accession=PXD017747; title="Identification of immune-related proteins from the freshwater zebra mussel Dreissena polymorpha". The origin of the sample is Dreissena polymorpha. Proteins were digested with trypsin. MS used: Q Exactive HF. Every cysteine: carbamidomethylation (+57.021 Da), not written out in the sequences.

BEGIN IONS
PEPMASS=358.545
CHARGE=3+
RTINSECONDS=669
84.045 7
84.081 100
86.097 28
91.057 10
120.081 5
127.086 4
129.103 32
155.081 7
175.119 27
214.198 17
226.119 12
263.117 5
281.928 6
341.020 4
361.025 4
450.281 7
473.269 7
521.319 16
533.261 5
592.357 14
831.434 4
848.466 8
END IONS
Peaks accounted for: {"immonium K-NH3": 84.081, "y1": 175.119, "y4": 521.319, "y5": 592.357, "int(PGA)": 226.119, "y8": 848.466, "immonium Q-NH3": 84.045, "y3": 450.281, "y9²⁺": 473.269, "immonium F": 120.081}
Candidate peptides:
#1 KPGAQAAFKR (high)
Elemental formula: C48H80N16O12; Monoisotopic mass: 1072.6142 Da; Intensity explained: 62%; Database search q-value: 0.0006; Precursor neutral mass: 1072.613 Da; Order not shown by the fragments: G3-Q5, F8-K9